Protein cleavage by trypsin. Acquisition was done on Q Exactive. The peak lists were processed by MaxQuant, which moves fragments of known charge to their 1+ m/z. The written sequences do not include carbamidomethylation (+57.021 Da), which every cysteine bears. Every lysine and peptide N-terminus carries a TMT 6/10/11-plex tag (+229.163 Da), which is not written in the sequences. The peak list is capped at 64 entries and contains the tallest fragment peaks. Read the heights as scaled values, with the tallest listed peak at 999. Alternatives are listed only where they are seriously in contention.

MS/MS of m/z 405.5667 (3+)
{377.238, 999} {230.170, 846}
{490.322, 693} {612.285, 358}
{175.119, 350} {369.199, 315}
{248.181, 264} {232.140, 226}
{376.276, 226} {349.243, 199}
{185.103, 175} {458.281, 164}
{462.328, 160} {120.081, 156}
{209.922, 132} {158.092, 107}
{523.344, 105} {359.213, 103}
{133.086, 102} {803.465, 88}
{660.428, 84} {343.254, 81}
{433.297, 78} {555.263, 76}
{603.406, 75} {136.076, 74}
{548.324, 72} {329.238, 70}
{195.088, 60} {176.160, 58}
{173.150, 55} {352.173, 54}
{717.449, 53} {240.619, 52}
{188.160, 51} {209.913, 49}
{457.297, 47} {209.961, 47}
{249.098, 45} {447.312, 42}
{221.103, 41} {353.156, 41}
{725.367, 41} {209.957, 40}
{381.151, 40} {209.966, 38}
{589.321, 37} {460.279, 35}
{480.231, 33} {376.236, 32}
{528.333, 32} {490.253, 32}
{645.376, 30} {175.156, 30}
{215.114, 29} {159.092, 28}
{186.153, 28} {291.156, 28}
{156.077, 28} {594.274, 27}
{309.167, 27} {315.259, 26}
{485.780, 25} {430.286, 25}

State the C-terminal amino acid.
Residue: arginine (R).

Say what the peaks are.
175.119 y1 +R, 232.140 y2 +G, 369.199 y3 +H, 185.103 y3++, 555.263 y5 +GE, 612.285 y6 +G, 725.367 y7 +L, 377.238 b1 +F, 490.322 b2 +L, 603.406 b3 +L, 660.428 b4 +G, 717.449 b5 +G, 158.092 y1-NH3, 215.114 y2-NH3, 352.173 y3-NH3, 480.231 y4-H2O, 240.619 y4-H2O++, 594.274 y6-H2O, 349.243 a1, 462.328 a2, 195.088 internal HG, 381.151 internal GGEH, 120.081 immonium F, 230.170 intact tag

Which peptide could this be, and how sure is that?
FLLGGEHGR (prob. 99%)

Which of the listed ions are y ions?
y1, y2, y3, y5, y6 and y7.

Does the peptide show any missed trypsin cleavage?
No missed sites.